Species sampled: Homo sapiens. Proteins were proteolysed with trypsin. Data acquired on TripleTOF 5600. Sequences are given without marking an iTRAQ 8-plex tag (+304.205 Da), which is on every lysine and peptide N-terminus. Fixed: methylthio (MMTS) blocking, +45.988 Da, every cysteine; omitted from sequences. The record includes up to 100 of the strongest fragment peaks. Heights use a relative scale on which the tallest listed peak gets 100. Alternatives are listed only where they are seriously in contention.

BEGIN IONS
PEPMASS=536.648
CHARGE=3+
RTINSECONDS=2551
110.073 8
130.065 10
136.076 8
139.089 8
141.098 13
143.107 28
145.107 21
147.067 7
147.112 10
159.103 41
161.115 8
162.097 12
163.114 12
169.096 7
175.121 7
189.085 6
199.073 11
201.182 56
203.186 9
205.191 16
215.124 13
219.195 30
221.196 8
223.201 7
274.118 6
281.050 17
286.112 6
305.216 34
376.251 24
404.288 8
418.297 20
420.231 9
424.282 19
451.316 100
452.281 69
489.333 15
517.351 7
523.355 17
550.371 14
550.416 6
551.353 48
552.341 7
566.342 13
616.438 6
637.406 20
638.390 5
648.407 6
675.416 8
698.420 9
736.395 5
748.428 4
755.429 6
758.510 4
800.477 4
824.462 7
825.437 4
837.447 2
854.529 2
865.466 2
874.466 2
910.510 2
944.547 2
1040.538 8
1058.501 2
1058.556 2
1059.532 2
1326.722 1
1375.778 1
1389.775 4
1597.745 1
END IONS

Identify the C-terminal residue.
Lysine [K].

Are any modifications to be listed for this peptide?
No, nothing to report.

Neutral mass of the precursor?
Using (m/z − 1.00728) × 3, the mass is 1606.922 Da.

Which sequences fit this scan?
FVFGSESVK, 0.99

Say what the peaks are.
451.316: y(1) | 452.281: b(1) | 551.353: b(2) | 637.406: y(3) | 424.282: a(1) | 523.355: a(2) | 698.420: b(3) | 1040.538: b(7)-H2O | 824.462: b(5)-H2O | 755.429: b(4) | 910.510: y(6) | 1058.556: b(7)

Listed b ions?
b1, b2, b3, b4 and b7.